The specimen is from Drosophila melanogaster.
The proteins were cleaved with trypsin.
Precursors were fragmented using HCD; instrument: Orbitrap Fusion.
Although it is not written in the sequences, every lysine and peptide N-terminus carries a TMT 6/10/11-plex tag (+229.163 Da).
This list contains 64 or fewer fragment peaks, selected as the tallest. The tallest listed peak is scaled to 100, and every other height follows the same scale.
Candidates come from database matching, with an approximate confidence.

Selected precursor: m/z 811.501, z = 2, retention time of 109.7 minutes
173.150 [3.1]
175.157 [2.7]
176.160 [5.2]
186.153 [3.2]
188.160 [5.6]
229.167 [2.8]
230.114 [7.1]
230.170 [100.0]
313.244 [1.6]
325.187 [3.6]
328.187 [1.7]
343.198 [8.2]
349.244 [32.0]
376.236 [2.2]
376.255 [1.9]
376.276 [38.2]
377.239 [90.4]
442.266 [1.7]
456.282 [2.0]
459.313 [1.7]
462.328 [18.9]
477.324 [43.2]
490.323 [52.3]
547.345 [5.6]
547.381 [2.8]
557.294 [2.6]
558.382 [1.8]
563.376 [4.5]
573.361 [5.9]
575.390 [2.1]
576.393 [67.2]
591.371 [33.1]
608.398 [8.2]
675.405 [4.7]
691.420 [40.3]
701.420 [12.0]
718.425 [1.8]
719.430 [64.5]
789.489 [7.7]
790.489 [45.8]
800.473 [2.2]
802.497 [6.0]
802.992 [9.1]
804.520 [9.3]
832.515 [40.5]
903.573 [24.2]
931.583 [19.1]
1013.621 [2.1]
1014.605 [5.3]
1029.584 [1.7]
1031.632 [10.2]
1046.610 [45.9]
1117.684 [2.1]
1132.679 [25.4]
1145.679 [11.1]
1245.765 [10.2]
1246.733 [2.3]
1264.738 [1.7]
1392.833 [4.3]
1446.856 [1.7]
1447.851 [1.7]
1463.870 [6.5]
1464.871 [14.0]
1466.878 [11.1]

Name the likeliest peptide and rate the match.
FITQIVDVTK
Confidence: 99%

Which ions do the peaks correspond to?
230.114: int(TQ)
230.170: cleaved tag
325.187: int(ITQ-H2O)
328.187: int(IVD)
343.198: int(ITQ)
349.244: a1
376.276: y1
377.239: b1
442.266: int(TQIV)
456.282: int(ITQI)
459.313: y2-H2O
462.328: a2
477.324: y2
490.323: b2
558.382: y3-H2O
563.376: a3
573.361: b3-H2O
576.393: y3
591.371: b3
691.420: y4
701.420: b4-H2O
719.430: b4
790.489: y5
802.497: parent-H2O++
802.992: parent-NH3++
804.520: a5
832.515: b5
903.573: y6
931.583: b6
1013.621: y7-H2O
1014.605: y7-NH3
1029.584: b7-NH3
1031.632: y7
1046.610: b7
1117.684: a8
1132.679: y8
1145.679: b8
1245.765: y9
1246.733: b9

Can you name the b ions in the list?
b1, b2, b3, b4, b5, b6, b7, b8 and b9.

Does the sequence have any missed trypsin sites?
No site was missed.

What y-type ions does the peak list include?
y1, y2, y3, y4, y5, y6, y7, y8 and y9.

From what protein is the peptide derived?
Titin (sls, Q9I7U4), residues 3265 to 3274.